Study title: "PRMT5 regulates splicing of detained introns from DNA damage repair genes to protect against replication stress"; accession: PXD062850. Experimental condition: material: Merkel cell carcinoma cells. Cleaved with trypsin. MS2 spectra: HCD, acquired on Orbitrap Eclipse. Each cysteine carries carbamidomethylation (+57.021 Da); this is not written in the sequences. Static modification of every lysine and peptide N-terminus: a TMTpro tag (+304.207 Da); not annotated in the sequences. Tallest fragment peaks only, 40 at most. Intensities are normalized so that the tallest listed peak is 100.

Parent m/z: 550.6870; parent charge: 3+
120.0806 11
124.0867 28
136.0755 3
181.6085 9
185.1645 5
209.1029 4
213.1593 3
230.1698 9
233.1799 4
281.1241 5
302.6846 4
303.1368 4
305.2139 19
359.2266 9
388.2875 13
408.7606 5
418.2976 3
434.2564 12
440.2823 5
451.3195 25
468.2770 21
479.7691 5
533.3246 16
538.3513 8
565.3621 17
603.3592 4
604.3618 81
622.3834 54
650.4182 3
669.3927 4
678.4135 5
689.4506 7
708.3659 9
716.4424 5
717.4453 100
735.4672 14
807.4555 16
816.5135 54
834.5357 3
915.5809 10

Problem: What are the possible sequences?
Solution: EVAIVVLGNK
Estimated probability: 99%

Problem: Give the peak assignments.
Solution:
  185.1645 internal IV-CO
  213.1593 internal IV
  305.2139 intact tag
  434.2564 b1+
  451.3195 y1+
  533.3246 b2+
  565.3621 y2+
  604.3618 b3+
  622.3834 y3+
  689.4506 a4+
  717.4453 b4+
  735.4672 y4+
  816.5135 b5+
  834.5357 y5+
  915.5809 b6+

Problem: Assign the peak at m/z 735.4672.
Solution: The peak at m/z 735.4672 belongs to y4+, i.e. the last 4 residues (LGNK), charge 1+.